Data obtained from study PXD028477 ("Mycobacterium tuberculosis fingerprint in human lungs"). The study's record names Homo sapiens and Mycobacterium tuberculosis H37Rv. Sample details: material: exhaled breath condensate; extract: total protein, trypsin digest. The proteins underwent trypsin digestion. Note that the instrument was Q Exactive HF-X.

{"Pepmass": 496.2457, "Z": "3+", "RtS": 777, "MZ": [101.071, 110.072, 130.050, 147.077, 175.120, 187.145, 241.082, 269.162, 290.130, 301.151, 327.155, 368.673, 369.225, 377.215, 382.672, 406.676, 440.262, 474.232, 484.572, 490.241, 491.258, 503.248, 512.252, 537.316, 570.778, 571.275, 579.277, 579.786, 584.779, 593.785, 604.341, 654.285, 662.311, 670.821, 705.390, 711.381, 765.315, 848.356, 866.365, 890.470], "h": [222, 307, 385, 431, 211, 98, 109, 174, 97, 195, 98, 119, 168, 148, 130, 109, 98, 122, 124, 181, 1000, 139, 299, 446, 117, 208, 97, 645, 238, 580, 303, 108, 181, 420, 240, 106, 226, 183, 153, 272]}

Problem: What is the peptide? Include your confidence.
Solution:
* QETTHGQTINTTR | firm, 99%

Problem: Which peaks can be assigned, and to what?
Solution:
| m/z | ion |
|---|---|
| 101.07 | a1 |
| 110.07 | imm. H |
| 175.12 | y1 |
| 241.08 | b2-NH3 |
| 290.13 | b5-H2O++ |
| 377.22 | y3 |
| 382.67 | b7-H2O++ |
| 474.23 | y4-NH3 |
| 490.24 | parent-H2O+++ |
| 491.26 | y4 |
| 604.34 | y5 |
| 654.29 | b6 |
| 705.39 | y6 |
| 765.32 | b7-NH3 |
| 866.37 | b8-NH3 |
| 890.47 | y8 |

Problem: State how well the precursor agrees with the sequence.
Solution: Theoretical m/z = 496.2463, thus error = -1.3 ppm.

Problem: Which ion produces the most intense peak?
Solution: The signal at m/z 491.258 is annotated y4: the last 4 residues (NTTR), charge 1+.